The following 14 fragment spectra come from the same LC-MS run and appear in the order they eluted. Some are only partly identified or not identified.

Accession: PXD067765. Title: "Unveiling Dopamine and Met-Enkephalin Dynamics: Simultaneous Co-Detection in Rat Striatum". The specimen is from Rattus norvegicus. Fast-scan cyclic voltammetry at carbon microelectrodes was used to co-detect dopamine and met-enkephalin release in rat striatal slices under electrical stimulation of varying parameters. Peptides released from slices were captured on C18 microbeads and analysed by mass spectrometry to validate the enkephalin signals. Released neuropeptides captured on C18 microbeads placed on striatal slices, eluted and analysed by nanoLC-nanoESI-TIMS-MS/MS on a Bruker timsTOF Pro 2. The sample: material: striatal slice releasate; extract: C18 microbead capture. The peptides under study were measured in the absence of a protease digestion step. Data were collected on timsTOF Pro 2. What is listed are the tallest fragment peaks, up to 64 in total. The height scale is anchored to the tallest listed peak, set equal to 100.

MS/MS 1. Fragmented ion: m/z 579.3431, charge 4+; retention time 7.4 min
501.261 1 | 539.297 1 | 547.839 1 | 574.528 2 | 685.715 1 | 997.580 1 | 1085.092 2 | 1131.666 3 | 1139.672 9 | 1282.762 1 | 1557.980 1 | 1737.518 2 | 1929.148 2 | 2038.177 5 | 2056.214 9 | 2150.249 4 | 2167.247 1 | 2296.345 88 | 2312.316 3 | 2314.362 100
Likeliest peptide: EKKDKEKKEIKKERKELK
Chance of being right: 60%
Annotation:
- 501.261: b4
- 685.715: b16(3+)
- 997.580: b8-NH3
- 1282.762: y10-H2O
- 1929.148: y15
- 2038.177: b16-NH3
- 2150.249: b17-H2O
- 2167.247: y17-H2O
- 2314.362: precursor

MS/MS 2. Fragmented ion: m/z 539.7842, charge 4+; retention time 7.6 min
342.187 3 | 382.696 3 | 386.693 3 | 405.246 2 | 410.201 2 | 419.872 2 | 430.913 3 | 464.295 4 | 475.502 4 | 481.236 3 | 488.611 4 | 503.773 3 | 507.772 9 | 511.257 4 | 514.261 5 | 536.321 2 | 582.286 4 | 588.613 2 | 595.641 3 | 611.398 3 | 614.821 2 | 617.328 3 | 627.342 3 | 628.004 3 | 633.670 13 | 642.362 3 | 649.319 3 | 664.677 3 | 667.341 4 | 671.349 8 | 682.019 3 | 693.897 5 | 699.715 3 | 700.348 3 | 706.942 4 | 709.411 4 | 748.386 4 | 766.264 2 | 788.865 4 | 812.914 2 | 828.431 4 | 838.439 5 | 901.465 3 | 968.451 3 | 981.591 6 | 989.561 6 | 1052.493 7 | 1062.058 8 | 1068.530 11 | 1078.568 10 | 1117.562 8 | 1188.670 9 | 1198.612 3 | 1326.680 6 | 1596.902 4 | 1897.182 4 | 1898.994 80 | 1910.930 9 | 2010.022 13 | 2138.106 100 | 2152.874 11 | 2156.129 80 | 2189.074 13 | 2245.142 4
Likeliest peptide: EKPKDSPGEAKKEEAKEKK
Chance of being right: 90%
Mods: none
Backbone bonds with an ion: 7 of 18
Order not shown by the fragments: E1-K2, K4-E9, A10-K11, K12-A15, K16-E17
Annotation:
- 382.696: b7-H2O(2+)
- 475.502: y17(4+)
- 511.257: b10-H2O(2+)
- 582.286: int(PKDSPG)
- 628.004: b17(3+)
- 633.670: y17(3+)
- 667.341: b6-H2O
- 812.914: b15(2+)
- 828.431: y15-H2O(2+)
- 901.465: y16(2+)
- 968.451: b9
- 989.561: y8
- 1078.568: precursor(2+)
- 1188.670: y10
- 1898.994: y17
- 2010.022: b18
- 2156.129: precursor

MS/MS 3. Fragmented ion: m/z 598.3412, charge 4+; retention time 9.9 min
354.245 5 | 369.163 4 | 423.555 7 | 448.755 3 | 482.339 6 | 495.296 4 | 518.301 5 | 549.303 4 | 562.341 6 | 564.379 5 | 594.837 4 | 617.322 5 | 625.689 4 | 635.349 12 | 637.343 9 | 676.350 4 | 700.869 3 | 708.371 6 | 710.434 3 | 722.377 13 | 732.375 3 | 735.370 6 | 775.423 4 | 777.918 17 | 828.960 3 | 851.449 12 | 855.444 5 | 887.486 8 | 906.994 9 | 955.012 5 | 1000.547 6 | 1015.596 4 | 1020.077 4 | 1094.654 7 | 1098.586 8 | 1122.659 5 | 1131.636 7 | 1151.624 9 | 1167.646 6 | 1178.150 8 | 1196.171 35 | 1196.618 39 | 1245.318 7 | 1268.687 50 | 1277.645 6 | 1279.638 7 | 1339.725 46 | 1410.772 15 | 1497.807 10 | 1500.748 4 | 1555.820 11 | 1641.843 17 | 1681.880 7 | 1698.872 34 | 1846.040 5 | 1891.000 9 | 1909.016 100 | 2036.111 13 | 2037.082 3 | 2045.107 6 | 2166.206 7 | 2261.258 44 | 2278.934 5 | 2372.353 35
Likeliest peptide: KPKKPLGSGSAAPQRPIATQRTT
Chance of being right: 99%
Mods: none
Backbone bonds with an ion: 11 of 22
Order not shown by the fragments: P2-K3, P5-L6, P13-R15, P16-T23
Annotation:
- 354.245: b3
- 482.339: b4
- 495.296: int(QRPI)
- 564.379: int(PKKPL)
- 777.918: y15(2+)
- 887.486: y8
- 955.012: y19(2+)
- 1094.654: a12
- 1122.659: b12
- 1131.636: y22(2+)
- 1268.687: y11
- 1339.725: y12
- 1410.772: y13
- 1497.807: y14
- 1641.843: y16
- 1681.880: y17-NH3
- 1698.872: y17
- 1891.000: y19-H2O
- 1909.016: y19
- 2037.082: y20

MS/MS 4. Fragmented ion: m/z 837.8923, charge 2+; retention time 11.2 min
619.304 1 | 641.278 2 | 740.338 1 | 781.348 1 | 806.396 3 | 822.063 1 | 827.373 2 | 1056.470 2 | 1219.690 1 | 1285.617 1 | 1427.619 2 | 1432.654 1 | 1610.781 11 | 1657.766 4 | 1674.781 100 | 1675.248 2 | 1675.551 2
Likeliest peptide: IEM[Oxidation]TKTQSVYDDTK
Chance of being right: 90%
Mods: oxidation on M3
Backbone bonds with an ion: 8 of 13
Order not shown by the fragments: T4-K5, T6-Q7, Y10-D12, T13-K14
Annotation:
- 619.304: b5
- 641.278: y5
- 740.338: y6
- 781.348: y13(2+)
- 827.373: y7
- 1056.470: y9
- 1285.617: y11
- 1427.619: b12
- 1432.654: y12
- 1674.781: precursor

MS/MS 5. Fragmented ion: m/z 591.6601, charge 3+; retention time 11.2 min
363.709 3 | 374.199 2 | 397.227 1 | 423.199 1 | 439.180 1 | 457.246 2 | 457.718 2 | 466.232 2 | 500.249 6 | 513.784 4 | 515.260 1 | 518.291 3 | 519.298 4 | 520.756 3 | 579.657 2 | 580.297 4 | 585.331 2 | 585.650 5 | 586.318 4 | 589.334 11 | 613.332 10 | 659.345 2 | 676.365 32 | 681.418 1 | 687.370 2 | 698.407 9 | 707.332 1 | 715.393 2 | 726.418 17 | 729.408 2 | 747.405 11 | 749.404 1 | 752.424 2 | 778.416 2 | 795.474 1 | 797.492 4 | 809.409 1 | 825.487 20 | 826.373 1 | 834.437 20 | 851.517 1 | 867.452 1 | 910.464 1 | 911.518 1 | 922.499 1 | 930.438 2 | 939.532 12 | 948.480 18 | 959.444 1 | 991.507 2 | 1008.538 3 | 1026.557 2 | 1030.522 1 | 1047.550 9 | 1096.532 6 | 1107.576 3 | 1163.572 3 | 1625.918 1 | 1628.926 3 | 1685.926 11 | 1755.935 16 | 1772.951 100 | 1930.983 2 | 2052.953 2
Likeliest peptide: SGAQRILVNSASAQKRS
Chance of being right: 99%
Mods: none
Backbone bonds with an ion: 12 of 16
Order not shown by the fragments: A3-Q4, Q14-S17
Annotation:
- 363.709: b7(2+)
- 374.199: y7(2+)
- 466.232: y9-NH3(2+)
- 500.249: b5
- 513.784: b10(2+)
- 515.260: y10-H2O(2+)
- 518.291: y4
- 585.650: precursor-H2O(3+)
- 589.334: y5
- 613.332: b6
- 659.345: y6-NH3
- 676.365: y6
- 715.393: y13(2+)
- 726.418: b7
- 729.408: y7-H2O
- 747.405: y7
- 797.492: a8
- 825.487: b8
- 834.437: y8
- 922.499: b9-NH3
- 939.532: b9
- 948.480: y9
- 1008.538: b10-H2O
- 1026.557: b10
- 1030.522: y10-NH3
- 1047.550: y10
- 1628.926: y15
- 1685.926: y16
- 1772.951: precursor

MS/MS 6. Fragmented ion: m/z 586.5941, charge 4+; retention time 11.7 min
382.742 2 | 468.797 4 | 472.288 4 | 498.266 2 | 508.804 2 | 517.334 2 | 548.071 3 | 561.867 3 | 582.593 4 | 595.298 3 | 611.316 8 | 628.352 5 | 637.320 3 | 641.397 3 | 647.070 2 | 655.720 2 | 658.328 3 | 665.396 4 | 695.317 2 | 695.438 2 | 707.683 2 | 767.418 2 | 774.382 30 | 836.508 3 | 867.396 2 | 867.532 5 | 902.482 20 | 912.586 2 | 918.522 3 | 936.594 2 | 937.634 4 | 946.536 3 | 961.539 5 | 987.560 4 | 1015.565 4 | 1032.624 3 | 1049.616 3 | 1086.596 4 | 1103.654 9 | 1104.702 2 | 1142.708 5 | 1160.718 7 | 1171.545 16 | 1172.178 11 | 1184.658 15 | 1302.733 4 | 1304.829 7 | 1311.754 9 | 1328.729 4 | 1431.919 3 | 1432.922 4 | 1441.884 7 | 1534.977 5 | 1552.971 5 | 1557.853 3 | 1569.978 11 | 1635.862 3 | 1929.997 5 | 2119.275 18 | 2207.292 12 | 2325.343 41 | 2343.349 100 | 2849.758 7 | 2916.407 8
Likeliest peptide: HSPSRKLILKPAIKYTRPTH
Chance of being right: 90%
Mods: none
Backbone bonds with an ion: 9 of 19
Order not shown by the fragments: P3-L9, T16-H20
Annotation:
- 611.316: y5
- 774.382: y6
- 902.482: y7
- 1015.565: y8
- 1032.624: b9
- 1086.596: y9
- 1103.654: y19(2+)
- 1142.708: b10-H2O
- 1160.718: b10
- 1172.178: precursor(2+)
- 1311.754: y11
- 1441.884: b13
- 1552.971: b14-NH3
- 1569.978: b14
- 2119.275: y18
- 2343.349: precursor

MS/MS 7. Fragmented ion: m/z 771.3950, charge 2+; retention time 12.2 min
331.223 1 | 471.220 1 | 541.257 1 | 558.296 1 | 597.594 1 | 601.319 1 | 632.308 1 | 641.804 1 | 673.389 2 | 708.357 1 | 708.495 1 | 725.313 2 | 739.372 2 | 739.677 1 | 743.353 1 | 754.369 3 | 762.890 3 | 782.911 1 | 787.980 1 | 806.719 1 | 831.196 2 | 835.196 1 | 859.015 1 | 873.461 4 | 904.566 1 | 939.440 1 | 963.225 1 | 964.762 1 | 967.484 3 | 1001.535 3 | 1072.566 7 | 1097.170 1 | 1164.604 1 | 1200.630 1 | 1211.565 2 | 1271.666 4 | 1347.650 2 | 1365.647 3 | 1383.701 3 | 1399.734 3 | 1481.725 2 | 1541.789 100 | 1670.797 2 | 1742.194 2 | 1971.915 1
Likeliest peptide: AAQAQAQAEARDALK
Chance of being right: 99%
Mods: none
Backbone bonds with an ion: 9 of 14
Order not shown by the fragments: A8-E9, A10-D12, L14-K15
Annotation:
- 331.223: y3
- 541.257: b6
- 641.804: b13(2+)
- 673.389: y6
- 762.890: precursor-NH3(2+)
- 873.461: y8
- 1001.535: y9
- 1072.566: y10
- 1200.630: y11
- 1211.565: b12
- 1271.666: y12
- 1399.734: y13
- 1541.789: precursor

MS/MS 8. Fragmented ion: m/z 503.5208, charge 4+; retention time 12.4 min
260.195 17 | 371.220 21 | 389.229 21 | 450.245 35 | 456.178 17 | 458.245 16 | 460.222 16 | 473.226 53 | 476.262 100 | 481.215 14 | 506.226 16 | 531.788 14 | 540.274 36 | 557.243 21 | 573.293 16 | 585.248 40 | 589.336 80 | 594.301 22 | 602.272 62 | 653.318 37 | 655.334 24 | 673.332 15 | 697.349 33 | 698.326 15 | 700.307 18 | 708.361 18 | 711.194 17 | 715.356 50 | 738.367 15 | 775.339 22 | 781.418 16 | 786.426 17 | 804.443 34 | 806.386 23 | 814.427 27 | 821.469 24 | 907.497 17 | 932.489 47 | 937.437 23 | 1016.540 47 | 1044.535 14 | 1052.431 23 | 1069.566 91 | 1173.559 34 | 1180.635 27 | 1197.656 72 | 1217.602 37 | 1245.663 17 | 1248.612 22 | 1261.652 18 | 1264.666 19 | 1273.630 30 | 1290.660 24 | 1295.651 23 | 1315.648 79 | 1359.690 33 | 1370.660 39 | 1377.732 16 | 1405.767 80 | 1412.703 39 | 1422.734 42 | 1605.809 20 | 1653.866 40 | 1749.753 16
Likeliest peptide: KTQDELVKHQTNISELK
Chance of being right: 99%
Mods: none
Backbone bonds with an ion: 12 of 16
Order not shown by the fragments: K1-Q3, T11-N12, L16-K17
Annotation:
- 260.195: y2
- 371.220: y3-H2O
- 389.229: y3
- 458.245: y4-H2O
- 473.226: b4
- 476.262: y4
- 481.215: int(HQTN)
- 531.788: b9-NH3(2+)
- 540.274: b9(2+)
- 585.248: b5-NH3
- 589.336: y5
- 602.272: b5
- 697.349: b6-H2O
- 698.326: b6-NH3
- 715.356: b6
- 786.426: y7-H2O
- 804.443: y7
- 814.427: b7
- 932.489: y8
- 1069.566: y9
- 1180.635: y10-NH3
- 1197.656: y10
- 1290.660: b11-H2O
- 1422.734: b12
- 1605.809: b14-NH3
- 1653.866: y14

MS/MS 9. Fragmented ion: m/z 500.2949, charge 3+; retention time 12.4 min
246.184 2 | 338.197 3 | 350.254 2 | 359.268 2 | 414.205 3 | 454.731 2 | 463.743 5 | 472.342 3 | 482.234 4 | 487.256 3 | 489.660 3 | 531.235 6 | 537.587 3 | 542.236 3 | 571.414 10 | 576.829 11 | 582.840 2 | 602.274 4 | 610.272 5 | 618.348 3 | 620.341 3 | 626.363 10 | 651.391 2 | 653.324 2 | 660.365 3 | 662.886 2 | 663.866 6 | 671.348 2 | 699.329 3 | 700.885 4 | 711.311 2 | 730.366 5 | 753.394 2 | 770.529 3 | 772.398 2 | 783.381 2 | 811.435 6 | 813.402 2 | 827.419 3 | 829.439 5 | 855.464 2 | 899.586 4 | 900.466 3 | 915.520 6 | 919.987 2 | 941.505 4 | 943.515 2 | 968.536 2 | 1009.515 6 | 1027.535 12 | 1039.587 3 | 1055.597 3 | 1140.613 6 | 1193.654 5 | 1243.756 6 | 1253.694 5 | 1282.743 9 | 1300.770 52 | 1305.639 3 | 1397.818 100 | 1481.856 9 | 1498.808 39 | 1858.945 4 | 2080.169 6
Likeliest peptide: TPGSEKEAKVILVK
Chance of being right: 99%
Mods: none
Backbone bonds with an ion: 10 of 13
Order not shown by the fragments: S4-K6, V13-K14
Annotation:
- 246.184: y2
- 350.254: y6(2+)
- 359.268: y3
- 472.342: y4
- 571.414: y5
- 618.348: b12-H2O(2+)
- 711.311: b7-H2O
- 770.529: y7
- 899.586: y8
- 1009.515: b10-H2O
- 1027.535: b10
- 1140.613: b11
- 1243.756: y11
- 1253.694: b12
- 1282.743: y12-H2O
- 1300.770: y12
- 1397.818: y13

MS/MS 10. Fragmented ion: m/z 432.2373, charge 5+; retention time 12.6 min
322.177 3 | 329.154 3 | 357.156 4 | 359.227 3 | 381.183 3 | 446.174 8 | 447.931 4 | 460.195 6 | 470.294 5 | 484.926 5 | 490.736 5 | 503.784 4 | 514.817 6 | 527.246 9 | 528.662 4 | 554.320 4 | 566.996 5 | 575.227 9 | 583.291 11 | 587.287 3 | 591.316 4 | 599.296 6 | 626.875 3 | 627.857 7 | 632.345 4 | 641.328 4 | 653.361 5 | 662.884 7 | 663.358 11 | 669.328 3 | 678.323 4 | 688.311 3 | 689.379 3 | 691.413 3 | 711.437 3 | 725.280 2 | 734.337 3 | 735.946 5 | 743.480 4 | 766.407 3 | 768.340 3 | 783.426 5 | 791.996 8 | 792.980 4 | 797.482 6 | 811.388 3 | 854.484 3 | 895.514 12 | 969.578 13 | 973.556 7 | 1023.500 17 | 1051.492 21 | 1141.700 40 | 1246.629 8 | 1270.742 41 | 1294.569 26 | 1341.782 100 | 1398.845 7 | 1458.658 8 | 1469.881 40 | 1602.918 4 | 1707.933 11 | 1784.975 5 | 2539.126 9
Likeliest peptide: [Acetyl]-SDKSDLKAELERKKQRLA
Chance of being right: 99%
Mods: acetylation on the N-terminus
Backbone bonds with an ion: 10 of 17
Order not shown by the fragments: S1-K3, E11-R12, K13-Q15, R16-A18
Annotation:
- 359.227: y3
- 447.931: y11(3+)
- 460.195: b4
- 514.817: y8(2+)
- 575.227: b5
- 626.875: y10-H2O(2+)
- 662.884: y11-NH3(2+)
- 688.311: b6
- 743.480: y6
- 791.996: y13(2+)
- 1141.700: y9
- 1270.742: y10
- 1341.782: y11
- 1469.881: y12
- 1784.975: y15

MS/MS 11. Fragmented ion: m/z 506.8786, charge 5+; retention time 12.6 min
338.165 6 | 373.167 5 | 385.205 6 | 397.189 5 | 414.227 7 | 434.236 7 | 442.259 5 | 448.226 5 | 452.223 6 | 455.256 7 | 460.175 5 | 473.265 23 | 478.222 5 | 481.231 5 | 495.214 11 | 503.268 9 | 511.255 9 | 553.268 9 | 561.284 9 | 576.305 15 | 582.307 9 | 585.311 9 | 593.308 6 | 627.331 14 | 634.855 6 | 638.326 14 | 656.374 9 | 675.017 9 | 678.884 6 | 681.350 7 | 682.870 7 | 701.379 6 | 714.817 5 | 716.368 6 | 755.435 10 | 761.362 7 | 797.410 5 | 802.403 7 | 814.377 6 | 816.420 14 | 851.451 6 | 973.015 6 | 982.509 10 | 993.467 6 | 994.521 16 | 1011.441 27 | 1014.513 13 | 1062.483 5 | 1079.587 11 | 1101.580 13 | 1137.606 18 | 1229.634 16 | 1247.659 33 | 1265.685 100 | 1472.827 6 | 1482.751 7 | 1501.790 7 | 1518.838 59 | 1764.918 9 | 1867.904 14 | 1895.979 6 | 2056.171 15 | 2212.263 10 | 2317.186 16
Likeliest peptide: SKIGSLDNITHVPGGGNKKIETHK
Chance of being right: 90%
Mods: none
Backbone bonds with an ion: 11 of 23
Order not shown by the fragments: S1-I3, G4-S5, N8-T10, P13-N17, I20-E21, T22-K24
Annotation:
- 373.167: int(GSLD)
- 385.205: y3
- 442.259: y7(2+)
- 455.256: b5-H2O
- 473.265: b5
- 481.231: int(IETH)
- 503.268: precursor-H2O(5+)
- 511.255: int(PGGGNK)
- 576.305: y11-NH3(2+)
- 627.331: y5
- 682.870: y13(2+)
- 701.379: b7
- 755.435: y6
- 797.410: b8-H2O
- 973.015: y18(2+)
- 1101.580: y21(2+)
- 1247.659: b12-H2O
- 1265.685: b12
- 1501.790: y14

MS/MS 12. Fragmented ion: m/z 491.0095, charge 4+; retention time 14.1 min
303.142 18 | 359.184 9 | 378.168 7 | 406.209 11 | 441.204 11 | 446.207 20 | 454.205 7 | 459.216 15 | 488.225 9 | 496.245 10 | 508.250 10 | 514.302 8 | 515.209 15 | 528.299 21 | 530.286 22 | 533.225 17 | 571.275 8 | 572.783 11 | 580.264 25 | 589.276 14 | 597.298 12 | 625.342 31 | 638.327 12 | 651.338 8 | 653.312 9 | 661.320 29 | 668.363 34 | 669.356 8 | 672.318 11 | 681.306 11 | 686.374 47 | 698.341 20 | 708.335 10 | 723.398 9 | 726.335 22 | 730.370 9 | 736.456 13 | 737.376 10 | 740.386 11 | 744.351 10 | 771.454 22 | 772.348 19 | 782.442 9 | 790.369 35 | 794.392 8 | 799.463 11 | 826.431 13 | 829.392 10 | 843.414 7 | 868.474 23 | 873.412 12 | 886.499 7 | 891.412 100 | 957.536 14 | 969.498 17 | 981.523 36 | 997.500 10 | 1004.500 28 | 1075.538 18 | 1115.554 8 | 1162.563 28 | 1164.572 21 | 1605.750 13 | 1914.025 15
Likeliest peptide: KVKGDGTISAITEKETHF
Chance of being right: 99%
Mods: none
Backbone bonds with an ion: 11 of 17
Order not shown by the fragments: K1-K3, G4-D5, G6-T7, E15-T16, H17-F18
Annotation:
- 303.142: y2
- 359.184: y9(3+)
- 446.207: y7(2+)
- 488.225: int(TEKE)
- 496.245: int(KETH)
- 515.209: y4-H2O
- 528.299: b5
- 533.225: y4
- 572.783: y10-H2O(2+)
- 638.327: y11(2+)
- 661.320: y5
- 668.363: b7-H2O
- 669.356: b7-NH3
- 686.374: b7
- 708.335: y13-H2O(2+)
- 771.454: a8
- 772.348: y6-H2O
- 782.442: b8-NH3
- 790.369: y6
- 794.392: y15-H2O(2+)
- 799.463: b8
- 868.474: b9-H2O
- 873.412: y7-H2O
- 886.499: b9
- 891.412: y7
- 957.536: b10
- 1004.500: y8
- 1075.538: y9
- 1162.563: y10
- 1605.750: y15

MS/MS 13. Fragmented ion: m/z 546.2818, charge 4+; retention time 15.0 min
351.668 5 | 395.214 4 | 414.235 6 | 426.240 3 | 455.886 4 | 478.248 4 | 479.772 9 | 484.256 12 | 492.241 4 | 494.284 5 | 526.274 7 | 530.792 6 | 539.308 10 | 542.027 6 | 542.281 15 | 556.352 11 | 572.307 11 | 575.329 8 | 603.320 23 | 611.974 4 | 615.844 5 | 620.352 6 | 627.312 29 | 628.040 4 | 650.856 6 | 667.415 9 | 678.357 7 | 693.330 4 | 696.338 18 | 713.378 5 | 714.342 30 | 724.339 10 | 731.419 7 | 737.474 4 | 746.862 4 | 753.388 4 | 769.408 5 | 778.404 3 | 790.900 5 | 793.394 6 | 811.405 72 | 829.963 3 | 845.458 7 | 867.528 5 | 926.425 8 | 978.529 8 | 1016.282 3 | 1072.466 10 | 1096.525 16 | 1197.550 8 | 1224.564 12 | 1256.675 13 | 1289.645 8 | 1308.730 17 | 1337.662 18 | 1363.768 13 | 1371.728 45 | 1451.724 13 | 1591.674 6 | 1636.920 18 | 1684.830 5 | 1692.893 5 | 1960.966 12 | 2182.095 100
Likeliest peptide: RM[Oxidation]SVLKNLQGLDPSHRISD
Chance of being right: 99%
Mods: oxidation on M2
Backbone bonds with an ion: 11 of 18
Order not shown by the fragments: R1-L5, R16-D19
Annotation:
- 414.235: b7-H2O(2+)
- 426.240: b4-CH4SO
- 478.248: int(PSHR)
- 479.772: b8(2+)
- 494.284: int(SHRI)
- 542.027: precursor-NH3(4+)
- 542.281: precursor-NH3(4+)+i
- 572.307: b10(2+)
- 575.329: a5
- 603.320: b5
- 620.352: b11-NH3(2+)
- 627.312: y5
- 667.415: b6-CH4SO
- 678.357: int(PSHRIS)
- 696.338: y6-H2O
- 714.342: y6
- 731.419: b6
- 769.408: b14-H2O(2+)
- 778.404: b14(2+)
- 793.394: y7-H2O
- 811.405: y7
- 845.458: b7
- 926.425: y8
- 1096.525: y10
- 1224.564: y11
- 1256.675: b11
- 1337.662: y12
- 1371.728: b12
- 1451.724: y13
- 1692.893: b15
- 2182.095: precursor

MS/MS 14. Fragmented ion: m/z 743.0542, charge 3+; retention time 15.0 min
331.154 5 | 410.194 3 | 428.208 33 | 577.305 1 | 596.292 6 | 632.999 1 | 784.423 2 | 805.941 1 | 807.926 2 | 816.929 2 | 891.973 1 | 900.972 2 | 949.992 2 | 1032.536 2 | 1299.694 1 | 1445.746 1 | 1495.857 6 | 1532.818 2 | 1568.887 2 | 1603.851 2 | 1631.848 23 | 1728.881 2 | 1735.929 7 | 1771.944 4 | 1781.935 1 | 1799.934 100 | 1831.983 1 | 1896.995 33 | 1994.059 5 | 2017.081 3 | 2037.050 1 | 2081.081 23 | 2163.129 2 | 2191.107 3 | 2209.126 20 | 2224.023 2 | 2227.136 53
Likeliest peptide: [Acetyl]-M[Oxidation]DPKDRKKIQFSVPAPPSQ
Chance of being right: 90%
Mods: acetylation on the N-terminus and oxidation on M1
Backbone bonds with an ion: 8 of 18
Order not shown by the fragments: M1-F11
Annotation:
- 331.154: y3
- 410.194: y4-H2O
- 428.208: y4
- 577.305: b9-NH3(2+)
- 596.292: y6
- 807.926: b13-NH3(2+)
- 891.973: b15-NH3(2+)
- 1032.536: b18-NH3(2+)
- 1445.746: b11
- 1532.818: b12
- 1603.851: a13
- 1631.848: b13
- 1728.881: b14
- 1735.929: b15-CH4SO
- 1771.944: a15
- 1781.935: b15-H2O
- 1799.934: b15
- 1896.995: b16
- 1994.059: b17
- 2017.081: b18-CH4SO
- 2081.081: b18
- 2227.136: precursor